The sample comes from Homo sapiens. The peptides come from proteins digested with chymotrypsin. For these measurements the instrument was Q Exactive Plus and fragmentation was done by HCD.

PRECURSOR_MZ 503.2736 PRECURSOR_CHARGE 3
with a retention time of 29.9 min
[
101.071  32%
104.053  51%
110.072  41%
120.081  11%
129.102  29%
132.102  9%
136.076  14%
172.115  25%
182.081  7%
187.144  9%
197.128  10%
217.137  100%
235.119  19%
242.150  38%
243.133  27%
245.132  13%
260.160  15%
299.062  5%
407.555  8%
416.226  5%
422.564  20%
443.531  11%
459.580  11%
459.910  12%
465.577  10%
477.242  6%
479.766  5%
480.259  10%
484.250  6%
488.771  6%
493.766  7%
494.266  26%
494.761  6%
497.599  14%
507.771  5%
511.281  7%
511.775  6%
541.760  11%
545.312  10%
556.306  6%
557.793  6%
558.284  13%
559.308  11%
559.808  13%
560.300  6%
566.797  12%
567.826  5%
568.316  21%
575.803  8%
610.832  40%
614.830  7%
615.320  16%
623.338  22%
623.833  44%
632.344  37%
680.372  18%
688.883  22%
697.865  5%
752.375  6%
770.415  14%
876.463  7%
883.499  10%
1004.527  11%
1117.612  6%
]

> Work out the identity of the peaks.
y1 = 132.102 | y2 = 260.160 | y4 = 494.266 | y9^2 = 568.316 | y10^2 = 632.344 | y11^2 = 688.883 | b2 = 245.132 | b8^2 = 507.771 | b9^2 = 556.306 | y2-18 = 242.150 | y2-17 = 243.133 | y4-17 = 477.242 | y9-18 = 1117.612 | y9-18^2 = 559.308 | y9-17^2 = 559.808 | y10-18^2 = 623.338 | y10-17^2 = 623.833 | y11-17^2 = 680.372 | a2 = 217.137 | parent-17^3 = 497.599 | int. PH = 235.119 | immonium Q = 101.071 | immonium M = 104.053 | immonium H = 110.072

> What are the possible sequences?
MLQKERVEPHQL
P(correct): 0.99

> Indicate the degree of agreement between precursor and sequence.
Error +0.9 ppm vs. calculated m/z 503.2732.

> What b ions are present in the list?
b2, b8 and b9.

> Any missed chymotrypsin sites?
Yes; the enzyme missed 1, after L2.